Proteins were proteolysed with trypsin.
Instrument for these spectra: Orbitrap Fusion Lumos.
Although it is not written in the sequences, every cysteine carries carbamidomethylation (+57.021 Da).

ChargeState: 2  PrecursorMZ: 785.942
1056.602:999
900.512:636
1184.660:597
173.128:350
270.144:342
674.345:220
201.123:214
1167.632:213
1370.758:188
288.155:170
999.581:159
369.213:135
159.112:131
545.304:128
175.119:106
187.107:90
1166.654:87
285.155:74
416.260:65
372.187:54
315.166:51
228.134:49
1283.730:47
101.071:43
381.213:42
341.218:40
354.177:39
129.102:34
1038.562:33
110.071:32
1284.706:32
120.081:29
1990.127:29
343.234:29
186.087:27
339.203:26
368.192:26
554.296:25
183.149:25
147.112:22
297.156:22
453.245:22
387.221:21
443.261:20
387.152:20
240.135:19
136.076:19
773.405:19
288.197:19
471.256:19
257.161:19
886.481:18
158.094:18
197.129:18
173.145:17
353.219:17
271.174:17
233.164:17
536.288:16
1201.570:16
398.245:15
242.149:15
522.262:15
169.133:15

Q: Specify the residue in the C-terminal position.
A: Arginine, i.e. R.

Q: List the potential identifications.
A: SISVQGVILEEQLR
Confidence in the match: very high

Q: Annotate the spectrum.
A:
y1: 175.119
y3: 416.260
y4: 545.304
y5: 674.345
y7: 900.512
y8: 999.581
y9: 1056.602
y10: 1184.660
y11: 1283.730
y12: 1370.758
b2: 201.123
b3: 288.155
b4: 387.221
y1-NH3: 158.094
y2-NH3: 271.174
y10-H2O: 1166.654
y10-NH3: 1167.632
b3-H2O: 270.144
b4-H2O: 369.213
b6-H2O: 554.296
a2: 173.128
SV-CO internal: 159.112
QG internal: 186.087
SV internal: 187.107
VQ internal: 228.134
QL internal: 242.149
VQG internal: 285.155
SVQ-H2O internal: 297.156
SVQ internal: 315.166
SVQG internal: 372.187
EEQ internal: 387.152
imm(Q): 101.071

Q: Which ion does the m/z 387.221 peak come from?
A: The annotation at m/z 387.221 is b4, which stands for the first 4 residues (SISV), charge 1+.

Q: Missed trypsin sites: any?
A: No missed cleavages.

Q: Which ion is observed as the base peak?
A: At m/z 1056.602 the ion is y9, which denotes the last 9 residues (GVILEEQLR), charge 1+.